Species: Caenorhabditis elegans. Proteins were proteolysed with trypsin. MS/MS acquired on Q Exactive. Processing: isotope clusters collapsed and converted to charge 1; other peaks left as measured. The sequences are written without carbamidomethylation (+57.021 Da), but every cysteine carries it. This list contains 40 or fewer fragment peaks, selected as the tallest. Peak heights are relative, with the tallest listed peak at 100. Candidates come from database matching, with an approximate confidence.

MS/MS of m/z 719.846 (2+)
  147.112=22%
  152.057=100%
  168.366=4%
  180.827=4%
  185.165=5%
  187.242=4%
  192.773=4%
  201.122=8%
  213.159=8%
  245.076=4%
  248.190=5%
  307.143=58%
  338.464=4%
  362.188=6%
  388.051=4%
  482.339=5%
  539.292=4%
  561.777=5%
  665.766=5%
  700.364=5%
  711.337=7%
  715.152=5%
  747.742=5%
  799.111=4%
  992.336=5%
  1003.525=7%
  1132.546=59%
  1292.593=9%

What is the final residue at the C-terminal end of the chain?
Lysine, i.e. K.

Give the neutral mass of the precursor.
1437.677 Da, found by subtracting 1.00728 from the m/z and multiplying the difference by 2.

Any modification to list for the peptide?
Nope.

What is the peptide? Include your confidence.
IVLRMECTECK, almost certain, 99%

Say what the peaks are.
- y(1), 147.112
- a(2), 185.165
- b(2), 213.159
- y(2), 307.143
- b(4), 482.339
- prec-NH3²⁺, 711.337
- b(9), 1132.546
- b(10), 1292.593

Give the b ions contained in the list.
b2, b4, b9 and b10.

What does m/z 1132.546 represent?
m/z 1132.546 corresponds to b(9), i.e. the first 9 residues (IVLRMECTE), charge 1+.